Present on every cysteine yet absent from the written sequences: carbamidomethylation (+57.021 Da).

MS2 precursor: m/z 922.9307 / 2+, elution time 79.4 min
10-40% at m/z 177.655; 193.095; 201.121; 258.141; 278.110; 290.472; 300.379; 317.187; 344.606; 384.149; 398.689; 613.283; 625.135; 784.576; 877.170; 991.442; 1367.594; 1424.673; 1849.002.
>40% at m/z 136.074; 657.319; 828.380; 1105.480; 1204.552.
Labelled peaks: 317.19 is y3 | 657.32 is y6 | 828.38 is y8 | 991.44 is y9 | 1105.48 is y10 | 1204.55 is y11 | 1367.59 is y12 | 201.12 is b2 | 258.14 is b3 | 278.11 is int. NY | 384.15 is int. YGY | 136.07 is imm Y
Proposed sequence: SLGYGYVNYGNPQDAAR
Match confidence: high
Mods: none; Molecular formula: C81H117N23O27; Precursor error: -1.1 ppm; Observed mass: 1843.847 Da; Residues whose order the peaks leave open: S1-L2, Y4-G5, G10-N11, P12-D14, A15-R17

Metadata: Recorded for this sample: organism: Nicotiana benthamiana. Digestion was done with trypsin. Recorded with HCD fragmentation (instrument: Orbitrap Exploris 480).